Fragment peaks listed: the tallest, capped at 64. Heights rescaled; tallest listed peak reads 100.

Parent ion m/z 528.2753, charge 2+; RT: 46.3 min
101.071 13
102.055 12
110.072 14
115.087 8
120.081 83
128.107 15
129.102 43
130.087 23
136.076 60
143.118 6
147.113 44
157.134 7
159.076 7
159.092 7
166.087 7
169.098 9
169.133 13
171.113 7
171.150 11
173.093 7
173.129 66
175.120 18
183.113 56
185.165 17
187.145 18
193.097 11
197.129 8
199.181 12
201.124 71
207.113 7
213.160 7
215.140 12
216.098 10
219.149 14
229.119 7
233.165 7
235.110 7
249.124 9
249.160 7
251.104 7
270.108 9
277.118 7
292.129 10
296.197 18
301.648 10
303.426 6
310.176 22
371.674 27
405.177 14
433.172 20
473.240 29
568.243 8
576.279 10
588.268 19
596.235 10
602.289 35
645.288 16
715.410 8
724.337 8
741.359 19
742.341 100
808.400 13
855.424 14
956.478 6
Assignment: VTIPGN[Deamidated]YYK, confident, 99%
Molecular formula: C50H74N10O15 | Intensity explained: 57% | Protein match: Mucin-2 (Fcgbp, E9Q9C6) | Neutral mass: 1054.536 Da | Residues the ladder does not order: none
Peak annotations: 129.102 (y_1-18); 130.087 (y_1-17); 136.076 (imm Y); 147.113 (y_1); 173.129 (a_2); 183.113 (b_2-18); 187.145 (internal TI-28); 197.129 (internal TI-18); 201.124 (b_2); 215.140 (internal TI); 270.108 (internal PGN[Deamidated]); 296.197 (b_3-18); 310.176 (y_2); 371.674 (y_6^2); 433.172 (internal PGN[Deamidated]Y); 473.240 (y_3); 588.268 (y_4); 596.235 (internal PGN[Deamidated]YY); 645.288 (y_5); 742.341 (y_6); 855.424 (y_7); 956.478 (y_8)

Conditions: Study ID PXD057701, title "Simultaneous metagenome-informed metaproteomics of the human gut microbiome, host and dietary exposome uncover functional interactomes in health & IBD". Species listed for the study: Homo sapiens and Mus musculus. The protein sample was treated with trypsin for digestion. The fragments were produced by HCD.